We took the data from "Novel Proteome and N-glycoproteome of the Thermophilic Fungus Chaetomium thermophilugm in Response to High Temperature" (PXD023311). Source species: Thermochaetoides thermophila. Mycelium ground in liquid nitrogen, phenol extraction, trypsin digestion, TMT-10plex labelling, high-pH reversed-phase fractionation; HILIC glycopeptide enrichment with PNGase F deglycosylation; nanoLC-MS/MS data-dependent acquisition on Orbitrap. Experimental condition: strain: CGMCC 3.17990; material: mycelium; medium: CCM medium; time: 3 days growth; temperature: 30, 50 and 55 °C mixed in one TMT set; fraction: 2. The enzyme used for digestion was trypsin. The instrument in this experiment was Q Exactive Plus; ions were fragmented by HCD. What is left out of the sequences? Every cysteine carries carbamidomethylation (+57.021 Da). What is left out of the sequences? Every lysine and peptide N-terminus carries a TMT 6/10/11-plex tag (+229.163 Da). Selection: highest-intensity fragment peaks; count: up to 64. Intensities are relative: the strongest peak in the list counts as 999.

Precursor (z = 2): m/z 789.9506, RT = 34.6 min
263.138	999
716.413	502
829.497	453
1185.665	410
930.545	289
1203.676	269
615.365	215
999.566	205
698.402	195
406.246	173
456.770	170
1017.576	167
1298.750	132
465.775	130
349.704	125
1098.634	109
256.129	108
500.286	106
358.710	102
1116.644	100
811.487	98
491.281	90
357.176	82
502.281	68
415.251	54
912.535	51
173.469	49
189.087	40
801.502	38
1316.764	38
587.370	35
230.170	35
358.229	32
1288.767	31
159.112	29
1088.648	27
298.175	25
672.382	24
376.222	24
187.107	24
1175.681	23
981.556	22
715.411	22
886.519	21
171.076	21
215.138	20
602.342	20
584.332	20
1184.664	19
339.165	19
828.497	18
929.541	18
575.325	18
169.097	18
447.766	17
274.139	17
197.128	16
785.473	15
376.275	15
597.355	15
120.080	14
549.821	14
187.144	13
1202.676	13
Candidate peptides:
- QGSITITSVSLPF, probability 0.99
Modifications: only the fixed ones
Bond coverage: 11 of 12
Organism: Chaetomium thermophilum
Neutral mass: 1577.887 Da
Residues the ladder does not order: P12-F13
Peak labels: {"120.080": "imm(F)", "159.112": "int. SV-CO", "169.097": "int. SV-H2O", "171.076": "int. TS-H2O", "187.107": "int. SV", "187.144": "int. IT-CO", "189.087": "int. TS", "197.128": "int. IT-H2O", "215.138": "int. IT", "230.170": "tag ion", "256.129": "int. SVS-H2O", "263.138": "y2+", "274.139": "int. SVS", "298.175": "int. SLP", "358.229": "b1+", "376.222": "y3+", "415.251": "b2+", "502.281": "b3+", "587.370": "a4+", "597.355": "b4-H2O+", "615.365": "b4+", "698.402": "b5-H2O+", "716.413": "b5+", "801.502": "a6+", "811.487": "b6-H2O+", "829.497": "b6+", "912.535": "b7-H2O+", "930.545": "b7+", "999.566": "b8-H2O+", "1017.576": "b8+", "1088.648": "a9+", "1098.634": "b9-H2O+", "1116.644": "b9+", "1175.681": "a10+", "1185.665": "b10-H2O+", "1203.676": "b10+", "1288.767": "a11+", "1298.750": "b11-H2O+", "1316.764": "b11+"}